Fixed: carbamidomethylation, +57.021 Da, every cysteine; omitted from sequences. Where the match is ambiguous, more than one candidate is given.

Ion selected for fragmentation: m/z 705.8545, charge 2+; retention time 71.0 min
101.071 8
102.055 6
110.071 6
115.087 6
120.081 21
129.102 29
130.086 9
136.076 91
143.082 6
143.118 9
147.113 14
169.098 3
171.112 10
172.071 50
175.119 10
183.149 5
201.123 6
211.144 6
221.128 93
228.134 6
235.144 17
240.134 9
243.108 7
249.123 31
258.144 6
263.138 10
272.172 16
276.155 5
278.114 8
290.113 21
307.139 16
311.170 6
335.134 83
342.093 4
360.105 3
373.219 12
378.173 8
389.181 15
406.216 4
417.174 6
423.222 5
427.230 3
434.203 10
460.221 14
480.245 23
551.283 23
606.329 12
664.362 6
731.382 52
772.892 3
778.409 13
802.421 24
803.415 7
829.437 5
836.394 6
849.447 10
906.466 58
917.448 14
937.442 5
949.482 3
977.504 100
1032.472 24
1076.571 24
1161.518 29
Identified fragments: 102.055 -> immonium E, 120.081 -> immonium F, 129.102 -> y1-H2O, 130.086 -> y1-NH3, 136.076 -> immonium Y, 143.118 -> int VA-CO, 147.113 -> y1, 171.112 -> int VA, 172.071 -> b2, 228.134 -> int NI, 235.144 -> int YV-CO, 243.108 -> int GAN, 258.144 -> y2-H2O, 263.138 -> int YV, 276.155 -> y2, 278.114 -> int NY, 307.139 -> a3, 335.134 -> b3, 417.174 -> b4-NH3, 423.222 -> y3, 434.203 -> b4, 480.245 -> y4, 551.283 -> y5, 664.362 -> y6, 778.409 -> y7, 849.447 -> y8, 906.466 -> y9, 977.504 -> y10, 1076.571 -> y11
Top candidate: GNYVAGANIAGFEK
Confidence: 99%
Runners-up: n/a
Modifications: none | Matched intensity: 58% | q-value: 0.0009 | Cleavage: one end was not made by the enzyme

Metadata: Cleaved with trypsin.